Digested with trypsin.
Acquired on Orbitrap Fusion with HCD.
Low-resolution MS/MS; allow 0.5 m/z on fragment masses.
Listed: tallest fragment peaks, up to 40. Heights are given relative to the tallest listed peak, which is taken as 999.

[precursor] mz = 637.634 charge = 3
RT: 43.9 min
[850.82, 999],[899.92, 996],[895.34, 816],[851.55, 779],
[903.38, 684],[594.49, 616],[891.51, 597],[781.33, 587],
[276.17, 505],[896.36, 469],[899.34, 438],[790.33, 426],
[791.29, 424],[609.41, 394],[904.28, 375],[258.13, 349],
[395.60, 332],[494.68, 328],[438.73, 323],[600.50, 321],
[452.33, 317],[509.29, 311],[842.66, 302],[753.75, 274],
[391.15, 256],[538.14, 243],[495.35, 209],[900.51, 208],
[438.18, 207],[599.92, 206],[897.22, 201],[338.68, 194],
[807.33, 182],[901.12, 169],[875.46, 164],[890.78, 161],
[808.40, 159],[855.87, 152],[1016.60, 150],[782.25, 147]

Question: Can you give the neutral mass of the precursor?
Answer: In daltons, 1909.880, from (m/z − 1.00728) × 3.

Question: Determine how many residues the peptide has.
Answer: Length: 17 residues.

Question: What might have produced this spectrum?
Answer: LPSYRGDNINGDAFDEK
Certainty: 99%

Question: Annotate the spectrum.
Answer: y2 (276.17); y3 (391.15); b8++ (452.33); y4 (538.14); b11++ (594.49); y16+++ (599.92); y5 (609.41); y7 (781.33); y7 iso1 (782.25); y14++ (807.33); y15++ (850.82); a8 (875.46); y8 (895.34); y8 iso1 (896.36); y16++ (899.34); b8 (903.38); b8 iso1 (904.28); b9 (1016.60)

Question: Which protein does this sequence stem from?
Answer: Phospho-2-dehydro-3-deoxyheptonate aldolase 2, chloroplastic (DHS2, Q00218), residues 176 to 192; the same sequence is also encoded elsewhere (other genes: 3).

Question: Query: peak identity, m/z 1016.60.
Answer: The ion observed at m/z 1016.60 is b9. It represents the first 9 residues (LPSYRGDNI), charge 1+.

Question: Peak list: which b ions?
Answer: b8, b9 and b11.

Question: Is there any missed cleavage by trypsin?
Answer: Yes; the enzyme missed 1, after R5.